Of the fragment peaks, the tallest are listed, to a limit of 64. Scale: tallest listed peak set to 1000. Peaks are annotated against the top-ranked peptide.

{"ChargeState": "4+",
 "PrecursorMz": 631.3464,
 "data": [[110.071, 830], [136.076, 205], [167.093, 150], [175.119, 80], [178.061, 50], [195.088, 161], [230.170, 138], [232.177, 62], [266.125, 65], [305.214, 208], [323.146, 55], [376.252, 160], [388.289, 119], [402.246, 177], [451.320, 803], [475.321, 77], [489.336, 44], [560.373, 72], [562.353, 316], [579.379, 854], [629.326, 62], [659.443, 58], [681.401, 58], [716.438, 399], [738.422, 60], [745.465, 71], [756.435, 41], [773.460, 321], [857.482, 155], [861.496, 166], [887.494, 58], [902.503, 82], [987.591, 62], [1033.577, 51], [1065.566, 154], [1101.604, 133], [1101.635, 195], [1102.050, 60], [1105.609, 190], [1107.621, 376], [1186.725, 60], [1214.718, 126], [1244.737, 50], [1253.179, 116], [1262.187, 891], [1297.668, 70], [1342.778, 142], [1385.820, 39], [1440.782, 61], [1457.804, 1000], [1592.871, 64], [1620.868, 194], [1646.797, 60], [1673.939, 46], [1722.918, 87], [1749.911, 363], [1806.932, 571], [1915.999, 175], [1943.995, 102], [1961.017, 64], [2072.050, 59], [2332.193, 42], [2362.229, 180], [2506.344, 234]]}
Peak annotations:
- 1457.804: b10
- 579.379: y2
- 110.071: imm(H)
- 451.320: y1
- 1806.932: b13
- 716.438: y3
- 1749.911: b12
- 773.460: y4
- 562.353: y2-NH3
- 305.214: whole tag
- 136.076: imm(Y)
- 1101.635: b7
- 1620.868: b11
- 1915.999: y13-H2O
- 195.088: int GH
- 376.252: b1
- 857.482: b5-NH3
- 1065.566: y6
- 167.093: int GH-CO
- 1342.778: b9
- 1214.718: b8
- 1943.995: b14
- 902.503: y5
- 475.321: b2
- 745.465: b4
- 266.125: int HQ
- 1592.871: a11
- 987.591: b6
- 1440.782: b10-NH3
- 1186.725: a8
- 2072.050: b15
- 323.146: int GHQ
- 756.435: y4-NH3
Matches:
* (tmtpro)-AVNREINLQDYEGHQK(tmtpro) - 99%
PTMs: a TMTpro tag on the N-terminus and a TMTpro tag on K16 | Elemental formula: C97[13C]14H178N28[15N]4O34 | Calculated monoisotopic mass: 2521.3534 Da | Precursor mass error: +1.2 ppm | Matched intensity: 68% | Bond coverage: 13 of 15 | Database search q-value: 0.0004 | Neutral mass: 2521.356 Da

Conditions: The sample comes from Mus musculus. Sample details: strain: C57BL/6J; genotype: wild type; mixed in run: ages 6, 15, 24 and 30 months. The digestion used trypsin. For these measurements the instrument was Orbitrap Fusion Lumos.